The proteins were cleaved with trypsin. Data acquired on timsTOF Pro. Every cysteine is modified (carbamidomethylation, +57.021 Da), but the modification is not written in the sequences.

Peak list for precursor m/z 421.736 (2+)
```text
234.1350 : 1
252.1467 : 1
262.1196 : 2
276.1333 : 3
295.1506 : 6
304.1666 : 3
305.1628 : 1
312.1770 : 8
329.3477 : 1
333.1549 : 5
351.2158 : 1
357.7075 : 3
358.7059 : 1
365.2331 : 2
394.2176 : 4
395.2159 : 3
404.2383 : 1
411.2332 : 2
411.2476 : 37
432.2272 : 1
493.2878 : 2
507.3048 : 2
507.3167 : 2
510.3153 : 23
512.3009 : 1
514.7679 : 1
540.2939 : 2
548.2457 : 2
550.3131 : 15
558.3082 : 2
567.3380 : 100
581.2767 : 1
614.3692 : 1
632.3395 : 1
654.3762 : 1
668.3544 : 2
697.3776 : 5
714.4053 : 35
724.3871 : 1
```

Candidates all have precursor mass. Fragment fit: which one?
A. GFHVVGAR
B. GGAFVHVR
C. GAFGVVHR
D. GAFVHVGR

C, sequence GAFGVVHR.

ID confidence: firm, 99%
Explained peaks: b3 = 276.1333 | y2-NH3 = 295.1506 | int FGV = 304.1666 | a4 = 305.1628 | y2 = 312.1770 | b4 = 333.1549 | y6 2+ = 357.7075 | y3-NH3 = 394.2176 | y3 = 411.2476 | b5 = 432.2272 | y4-NH3 = 493.2878 | y4 = 510.3153 | y5-NH3 = 550.3131 | y5 = 567.3380 | b7 = 668.3544 | y6-NH3 = 697.3776 | y6 = 714.4053